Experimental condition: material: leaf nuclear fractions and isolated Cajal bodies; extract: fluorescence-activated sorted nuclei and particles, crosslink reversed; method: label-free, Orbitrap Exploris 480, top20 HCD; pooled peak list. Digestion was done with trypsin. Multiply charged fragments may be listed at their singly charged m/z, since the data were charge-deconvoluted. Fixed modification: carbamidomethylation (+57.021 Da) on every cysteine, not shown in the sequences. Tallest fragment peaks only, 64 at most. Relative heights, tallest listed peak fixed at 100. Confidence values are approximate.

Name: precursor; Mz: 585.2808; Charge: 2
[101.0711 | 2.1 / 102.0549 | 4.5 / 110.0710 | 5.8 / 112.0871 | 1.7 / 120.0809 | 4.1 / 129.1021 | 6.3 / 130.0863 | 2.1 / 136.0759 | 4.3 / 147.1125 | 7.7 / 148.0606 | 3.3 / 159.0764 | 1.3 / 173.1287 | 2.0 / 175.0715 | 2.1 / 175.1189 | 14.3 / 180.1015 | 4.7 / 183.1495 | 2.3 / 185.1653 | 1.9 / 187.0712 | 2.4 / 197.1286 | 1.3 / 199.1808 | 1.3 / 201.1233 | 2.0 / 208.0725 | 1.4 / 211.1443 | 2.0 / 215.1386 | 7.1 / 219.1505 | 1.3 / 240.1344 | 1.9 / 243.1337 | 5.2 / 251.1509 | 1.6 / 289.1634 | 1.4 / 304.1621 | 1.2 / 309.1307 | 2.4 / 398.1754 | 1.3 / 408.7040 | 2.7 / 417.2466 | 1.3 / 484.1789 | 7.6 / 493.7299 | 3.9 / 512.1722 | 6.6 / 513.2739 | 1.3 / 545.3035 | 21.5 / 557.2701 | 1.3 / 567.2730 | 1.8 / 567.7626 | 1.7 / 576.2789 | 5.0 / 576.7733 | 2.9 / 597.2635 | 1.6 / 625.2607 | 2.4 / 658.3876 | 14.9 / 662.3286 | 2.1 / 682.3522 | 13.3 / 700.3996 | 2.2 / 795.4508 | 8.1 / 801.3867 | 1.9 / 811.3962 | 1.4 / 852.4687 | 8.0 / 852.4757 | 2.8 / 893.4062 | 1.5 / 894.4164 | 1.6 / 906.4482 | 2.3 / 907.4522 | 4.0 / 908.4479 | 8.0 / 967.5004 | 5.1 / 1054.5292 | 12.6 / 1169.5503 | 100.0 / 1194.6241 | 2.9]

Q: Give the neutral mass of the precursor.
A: Applying (m/z − 1.00728) × 2 yields 1168.547 Da.

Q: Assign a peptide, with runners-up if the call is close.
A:
* DSDGHLGALER | firm, 99%

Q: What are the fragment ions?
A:
ion	m/z
y1	175.1189
y2	304.1621
y3	417.2466
y5	545.3035
y6	658.3876
y7	795.4508
y8	852.4687
y9	967.5004
y10	1054.5292
b5	512.1722
b6	625.2607
a2	175.0715
a5	484.1789
a6	597.2635
p-H2O 2+	576.2789
p-NH3 2+	576.7733
p	1169.5503
E immonium	102.0549
H immonium	110.0710
R-NH3 immonium	112.0871

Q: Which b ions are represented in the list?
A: b5 and b6.

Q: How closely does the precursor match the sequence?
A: A theoretical m/z of 585.2809 puts the error at -0.2 ppm.

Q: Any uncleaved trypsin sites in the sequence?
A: None.

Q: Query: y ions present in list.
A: y1, y2, y3, y5, y6, y7, y8, y9 and y10.